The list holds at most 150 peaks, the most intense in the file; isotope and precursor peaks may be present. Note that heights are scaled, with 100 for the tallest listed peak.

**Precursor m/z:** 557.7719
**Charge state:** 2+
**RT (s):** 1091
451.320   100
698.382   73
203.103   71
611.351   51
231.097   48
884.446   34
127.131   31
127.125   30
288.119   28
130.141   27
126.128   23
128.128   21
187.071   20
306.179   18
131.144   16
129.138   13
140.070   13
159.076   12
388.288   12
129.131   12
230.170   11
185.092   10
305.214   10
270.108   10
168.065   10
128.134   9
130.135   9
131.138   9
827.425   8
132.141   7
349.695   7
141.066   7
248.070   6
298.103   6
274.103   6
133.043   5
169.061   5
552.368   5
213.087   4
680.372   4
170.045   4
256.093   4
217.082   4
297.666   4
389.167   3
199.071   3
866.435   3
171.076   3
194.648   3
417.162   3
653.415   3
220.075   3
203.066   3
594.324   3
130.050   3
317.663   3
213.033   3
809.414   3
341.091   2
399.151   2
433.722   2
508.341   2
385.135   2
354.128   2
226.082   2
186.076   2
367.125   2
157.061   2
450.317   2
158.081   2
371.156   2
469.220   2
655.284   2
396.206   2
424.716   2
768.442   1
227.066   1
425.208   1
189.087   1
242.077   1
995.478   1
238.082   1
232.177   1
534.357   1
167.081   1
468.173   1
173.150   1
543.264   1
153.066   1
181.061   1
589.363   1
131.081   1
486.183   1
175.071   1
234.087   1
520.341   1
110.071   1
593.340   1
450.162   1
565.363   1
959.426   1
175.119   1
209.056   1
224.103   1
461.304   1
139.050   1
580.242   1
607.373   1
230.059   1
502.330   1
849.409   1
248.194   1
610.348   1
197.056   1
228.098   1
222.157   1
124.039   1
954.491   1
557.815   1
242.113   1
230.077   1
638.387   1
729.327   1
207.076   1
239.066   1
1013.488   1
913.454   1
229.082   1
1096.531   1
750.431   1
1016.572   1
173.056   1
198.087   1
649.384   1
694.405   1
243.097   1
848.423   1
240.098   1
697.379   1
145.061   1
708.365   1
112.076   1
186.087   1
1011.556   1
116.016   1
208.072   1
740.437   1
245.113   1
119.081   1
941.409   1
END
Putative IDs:
  TEGESC[+57.0215]K[+304.2071] [0.99]
Matched intensity: 78%
From protein: Serotransferrin (TF, Q29443)
Protein positions: 436-442
Species: Bos taurus
Order not fixed by the main ion series: none
Explained peaks: 451.32: y1 | 698.38: y3 | 203.10: a2 | 611.35: y2 | 231.10: b2 | 884.45: y5 | 127.13: tag reporter | 127.13: tag reporter | 288.12: b3 | 130.14: tag reporter | 126.13: tag reporter | 128.13: tag reporter | 187.07: internal-EG | 131.14: tag reporter | 129.14: tag reporter | 159.08: internal-EG-CO | 129.13: tag reporter | 305.21: whole tag | 270.11: b3-H2O | 128.13: tag reporter | 130.14: tag reporter | 131.14: tag reporter | 827.43: y4 | 132.14: tag reporter | 248.07: internal-SC[+57.0215] | 274.10: internal-GES | 133.04: Imm-C(cam) | 169.06: internal-EG-H2O | 213.09: b2-H2O | 680.37: y3-H2O | 256.09: internal-GES-H2O | 217.08: internal-ES | 389.17: a4 | 199.07: internal-ES-H2O | 866.44: y5-H2O | 417.16: b4 | 220.08: internal-SC[+57.0215]-CO | 594.32: y2-NH3 | 809.41: y4-H2O | 399.15: b4-H2O | 433.72: y5-H2O++ | 189.09: internal-ES-CO | 995.48: y6-H2O | 486.18: b5-H2O | 593.34: y2-H2O | 230.06: internal-SC[+57.0215]-H2O | 1013.49: y6

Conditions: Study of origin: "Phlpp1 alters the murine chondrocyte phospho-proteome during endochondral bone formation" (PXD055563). organism=Mus musculus. Protein digestion was performed with trypsin. MS instrument: Orbitrap Fusion Lumos.